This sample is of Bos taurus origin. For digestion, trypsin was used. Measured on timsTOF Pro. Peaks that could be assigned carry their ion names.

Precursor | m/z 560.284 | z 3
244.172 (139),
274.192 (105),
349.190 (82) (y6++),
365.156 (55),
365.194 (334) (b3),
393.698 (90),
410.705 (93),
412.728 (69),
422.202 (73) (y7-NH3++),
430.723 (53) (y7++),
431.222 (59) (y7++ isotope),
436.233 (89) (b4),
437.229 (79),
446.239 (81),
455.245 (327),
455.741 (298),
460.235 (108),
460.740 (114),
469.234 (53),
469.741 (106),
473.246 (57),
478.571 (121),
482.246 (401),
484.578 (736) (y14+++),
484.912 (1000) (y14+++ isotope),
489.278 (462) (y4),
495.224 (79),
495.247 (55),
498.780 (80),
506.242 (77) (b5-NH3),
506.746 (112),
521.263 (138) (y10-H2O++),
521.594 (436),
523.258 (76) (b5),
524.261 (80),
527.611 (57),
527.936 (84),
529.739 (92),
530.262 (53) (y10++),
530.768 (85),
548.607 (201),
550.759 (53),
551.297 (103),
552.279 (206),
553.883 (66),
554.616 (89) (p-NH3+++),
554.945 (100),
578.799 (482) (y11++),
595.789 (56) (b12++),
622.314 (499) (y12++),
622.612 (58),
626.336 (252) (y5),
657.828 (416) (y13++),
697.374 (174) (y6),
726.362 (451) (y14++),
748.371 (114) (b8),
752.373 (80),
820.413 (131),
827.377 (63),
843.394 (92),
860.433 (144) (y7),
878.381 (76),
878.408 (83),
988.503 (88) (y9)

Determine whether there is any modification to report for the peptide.
No, there is none to report.

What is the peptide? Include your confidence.
1. VQHASPAGAYAHTVNR (secure, 99%)